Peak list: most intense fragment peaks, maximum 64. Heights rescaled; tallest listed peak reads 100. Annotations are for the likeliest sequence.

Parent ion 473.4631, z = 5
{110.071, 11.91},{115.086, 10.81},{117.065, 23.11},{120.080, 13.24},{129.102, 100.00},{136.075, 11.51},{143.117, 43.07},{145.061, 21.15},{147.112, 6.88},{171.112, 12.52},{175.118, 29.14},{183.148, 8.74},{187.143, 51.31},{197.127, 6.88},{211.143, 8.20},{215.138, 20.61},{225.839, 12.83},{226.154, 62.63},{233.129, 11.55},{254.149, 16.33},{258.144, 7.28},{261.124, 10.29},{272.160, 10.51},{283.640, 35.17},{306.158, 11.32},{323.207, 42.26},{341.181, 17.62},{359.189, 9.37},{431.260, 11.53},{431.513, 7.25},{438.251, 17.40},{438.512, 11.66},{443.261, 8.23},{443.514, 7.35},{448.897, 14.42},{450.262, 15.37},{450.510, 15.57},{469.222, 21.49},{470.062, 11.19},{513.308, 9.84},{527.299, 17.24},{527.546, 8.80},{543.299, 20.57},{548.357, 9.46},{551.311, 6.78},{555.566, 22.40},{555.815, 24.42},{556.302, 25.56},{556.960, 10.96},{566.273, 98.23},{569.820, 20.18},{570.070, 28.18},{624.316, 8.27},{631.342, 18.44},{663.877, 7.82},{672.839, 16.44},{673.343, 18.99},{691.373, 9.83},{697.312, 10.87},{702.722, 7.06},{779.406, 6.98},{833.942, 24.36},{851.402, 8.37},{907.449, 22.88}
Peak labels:
- 175.12: y1
- 306.16: y2
- 469.22: y3
- 566.27: y4
- 283.64: y4²⁺
- 697.31: y5
- 907.45: y7
- 624.32: y10²⁺
- 672.84: y11²⁺
- 448.90: y11³⁺
- 833.94: y14²⁺
- 556.30: y14³⁺
- 631.34: y16³⁺
- 702.72: y18³⁺
- 145.06: b2
- 258.14: b3
- 359.19: b4
- 341.18: b4-H2O
- 551.31: b6-H2O
- 117.07: a2
- 470.06: parent-NH3⁵⁺
- 254.15: internal GIT-H2O
- 272.16: internal GIT
- 323.21: internal PKP
- 548.36: internal PKPPK
- 136.08: immonium Y
- 673.34: y11²⁺ isotope
Putative peptide: SGITIPKPPKPPDKPLMPYMR
Confidence: very high, 99%
PTMs: none
Calculated mass: 2362.2905 Da
Error: -4.8 ppm
Backbone bonds with an ion: 13 of 20
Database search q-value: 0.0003
Protein match: SWI/SNF-related matrix-associated actin-dependent regulator of chromatin subfamily E member 1 (SMARCE1, Q969G3)
Position in protein: 55-75
Neutral mass: 2362.279 Da
Peptide ends: one end was not made by the enzyme

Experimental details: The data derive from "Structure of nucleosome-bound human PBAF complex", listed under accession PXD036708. The sample was prepared from Homo sapiens. Structural study of the recombinant 13-subunit human PBAF chromatin remodeling complex bound to an in vitro acetylated nucleosome in the ADP-BeF3 state. Cross-linking mass spectrometry of the PBAF-nucleosome complex supported cryo-EM model building; the three runs are repeat injections of one cross-linked sample. Sample conditions: strain: Expi293F; material: purified recombinant PBAF complex bound to acetylated nucleosome; treatment: DSS cross-linking with ADP-BeF3. The digestion used trypsin. Instrument and fragmentation method: Q Exactive, HCD.